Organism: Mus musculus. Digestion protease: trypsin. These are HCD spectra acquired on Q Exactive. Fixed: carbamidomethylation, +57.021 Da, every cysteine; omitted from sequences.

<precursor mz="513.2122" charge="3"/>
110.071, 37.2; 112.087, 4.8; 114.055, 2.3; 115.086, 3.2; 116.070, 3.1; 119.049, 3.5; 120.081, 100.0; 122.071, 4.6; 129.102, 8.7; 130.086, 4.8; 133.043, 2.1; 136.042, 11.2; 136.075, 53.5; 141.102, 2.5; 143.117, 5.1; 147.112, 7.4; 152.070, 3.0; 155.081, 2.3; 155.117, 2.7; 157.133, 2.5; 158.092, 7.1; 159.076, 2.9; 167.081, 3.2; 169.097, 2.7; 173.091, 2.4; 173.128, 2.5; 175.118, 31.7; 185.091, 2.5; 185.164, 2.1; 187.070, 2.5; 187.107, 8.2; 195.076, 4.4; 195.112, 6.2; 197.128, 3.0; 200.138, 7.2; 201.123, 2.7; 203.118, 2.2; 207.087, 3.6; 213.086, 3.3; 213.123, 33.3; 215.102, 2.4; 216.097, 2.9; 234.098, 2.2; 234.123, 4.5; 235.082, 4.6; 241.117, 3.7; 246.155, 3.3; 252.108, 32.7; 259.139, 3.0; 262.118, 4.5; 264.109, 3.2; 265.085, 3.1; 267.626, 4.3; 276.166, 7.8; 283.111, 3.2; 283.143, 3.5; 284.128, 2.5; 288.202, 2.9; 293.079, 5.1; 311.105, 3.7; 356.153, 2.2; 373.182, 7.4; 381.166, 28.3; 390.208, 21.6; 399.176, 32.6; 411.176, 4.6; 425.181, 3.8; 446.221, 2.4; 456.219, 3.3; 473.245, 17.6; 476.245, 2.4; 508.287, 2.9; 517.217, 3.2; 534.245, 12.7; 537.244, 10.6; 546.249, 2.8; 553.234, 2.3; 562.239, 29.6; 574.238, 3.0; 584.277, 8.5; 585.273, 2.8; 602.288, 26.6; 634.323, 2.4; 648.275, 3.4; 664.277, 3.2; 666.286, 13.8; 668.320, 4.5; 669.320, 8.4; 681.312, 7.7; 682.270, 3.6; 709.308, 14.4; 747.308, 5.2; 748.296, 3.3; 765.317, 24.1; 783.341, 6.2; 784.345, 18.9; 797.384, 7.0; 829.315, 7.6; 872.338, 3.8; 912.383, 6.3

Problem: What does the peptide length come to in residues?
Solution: The peptide has 11 residues.

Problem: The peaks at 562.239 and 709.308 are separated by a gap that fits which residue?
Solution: They sit 147.069 apart, and that matches phenylalanine (F) (residue mass 147.068).

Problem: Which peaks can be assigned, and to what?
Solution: immonium H 110.071; immonium R-NH3 112.087; immonium F 120.081; immonium Y 136.075; y1-NH3 158.092; y1 175.118; internal NT 216.097; b2-H2O 234.098; internal NF-CO 234.123; b2-NH3 235.082; b2 252.108; y2-NH3 259.139; internal NF 262.118; internal M[Dioxidation]E-CO 265.085; y2 276.166; internal FM[Dioxidation]-CO 283.111; internal M[Dioxidation]E 293.079; internal FM[Dioxidation] 311.105; y3-NH3 373.182; b3-H2O 381.166; y3 390.208; b3 399.176; internal NFY 425.181; y4-CH4SO 473.245; a4 534.245; y4 537.244; b4 562.239; y5-CH4SO 602.288; y5-H2O 648.275; y5 666.286; a5 681.312; b5 709.308; y6-CH4SO 765.317; y6 829.315; b6 872.338; y7-CH4SO 912.383

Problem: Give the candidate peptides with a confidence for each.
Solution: HNFYFM[Dioxidation]EM[Oxidation]NTR [90%]

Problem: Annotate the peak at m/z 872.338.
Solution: m/z 872.338, ion b6, the first 6 residues (HNFYFM), charge 1+.

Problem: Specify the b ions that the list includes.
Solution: b2, b3, b4, b5 and b6.

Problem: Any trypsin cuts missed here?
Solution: No.

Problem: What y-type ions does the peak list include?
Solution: y1, y2, y3, y4, y5 and y6.